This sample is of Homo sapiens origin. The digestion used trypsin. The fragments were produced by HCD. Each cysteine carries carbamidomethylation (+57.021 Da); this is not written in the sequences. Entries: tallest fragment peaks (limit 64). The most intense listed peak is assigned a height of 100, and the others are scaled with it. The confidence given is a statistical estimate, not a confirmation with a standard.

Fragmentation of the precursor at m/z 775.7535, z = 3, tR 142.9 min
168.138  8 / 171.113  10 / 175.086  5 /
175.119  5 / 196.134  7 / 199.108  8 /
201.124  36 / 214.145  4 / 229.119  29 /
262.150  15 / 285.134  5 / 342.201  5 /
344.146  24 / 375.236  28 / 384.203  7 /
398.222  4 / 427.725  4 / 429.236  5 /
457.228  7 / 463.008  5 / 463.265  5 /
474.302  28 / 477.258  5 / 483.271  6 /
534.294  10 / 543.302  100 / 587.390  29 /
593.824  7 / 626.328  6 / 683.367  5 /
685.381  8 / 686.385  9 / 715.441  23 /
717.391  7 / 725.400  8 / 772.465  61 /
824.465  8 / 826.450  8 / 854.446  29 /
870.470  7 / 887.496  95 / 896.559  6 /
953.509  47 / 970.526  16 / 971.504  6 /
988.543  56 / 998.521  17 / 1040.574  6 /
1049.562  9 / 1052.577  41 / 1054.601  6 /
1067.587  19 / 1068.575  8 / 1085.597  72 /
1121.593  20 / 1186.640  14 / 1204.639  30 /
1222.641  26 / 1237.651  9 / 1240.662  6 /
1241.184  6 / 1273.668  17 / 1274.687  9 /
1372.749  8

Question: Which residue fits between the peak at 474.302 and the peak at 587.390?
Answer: Between the peaks lies a gap of 113.088, matching leucine or isoleucine (L/I), for which the residue mass is 113.084.

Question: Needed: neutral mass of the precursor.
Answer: It is 2324.239 Da, since (m/z − 1.00728) × 3 gives that value.

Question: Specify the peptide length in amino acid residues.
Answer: Number of residues: 21.

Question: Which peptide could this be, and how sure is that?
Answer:
* VEDLLFHVVSTPTN[Deamidated]GQLVLSR - very high, 99%

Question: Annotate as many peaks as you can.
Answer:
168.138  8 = ? / 171.113  10 = internal TP-CO / 175.086  5 = ? /
175.119  5 = y1 / 196.134  7 = ? / 199.108  8 = internal TP /
201.124  36 = a2 / 214.145  4 = ? / 229.119  29 = b2 /
262.150  15 = y2 / 285.134  5 = internal FH / 342.201  5 = internal DLL /
344.146  24 = b3 / 375.236  28 = y3 / 384.203  7 = internal FHV /
398.222  4 = internal LFH / 427.725  4 = b7 2+ / 429.236  5 = a4 /
457.228  7 = b4 / 463.008  5 = ? / 463.265  5 = ? /
474.302  28 = y4 / 477.258  5 = b8 2+ / 483.271  6 = internal FHVV /
534.294  10 = y10-H2O 2+ / 543.302  100 = y10 2+ / 587.390  29 = y5 /
593.824  7 = y11 2+ / 626.328  6 = ? / 683.367  5 = ? /
685.381  8 = ? / 686.385  9 = ? / 715.441  23 = y6 /
717.391  7 = b6 / 725.400  8 = ? / 772.465  61 = y7 /
824.465  8 = ? / 826.450  8 = a7 / 854.446  29 = b7 /
870.470  7 = y8-NH3 / 887.496  95 = y8 / 896.559  6 = ? /
953.509  47 = b8 / 970.526  16 = y9-H2O / 971.504  6 = y9-NH3 /
988.543  56 = y9 / 998.521  17 = ? / 1040.574  6 = y19-NH3 2+ /
1049.562  9 = ? / 1052.577  41 = b9 / 1054.601  6 = ? /
1067.587  19 = y10-H2O / 1068.575  8 = y10-NH3 / 1085.597  72 = y10 /
1121.593  20 = b10-H2O / 1186.640  14 = y11 / 1204.639  30 = ? /
1222.641  26 = b11-H2O / 1237.651  9 = ? / 1240.662  6 = b11 /
1241.184  6 = ? / 1273.668  17 = y12 / 1274.687  9 = ? /
1372.749  8 = y13

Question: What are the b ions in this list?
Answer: b2, b3, b4, b6, b7, b8, b9 and b11.

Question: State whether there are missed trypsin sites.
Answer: Zero missed sites.

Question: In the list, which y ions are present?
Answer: y1, y2, y3, y4, y5, y6, y7, y8, y9, y10, y11, y12 and y13.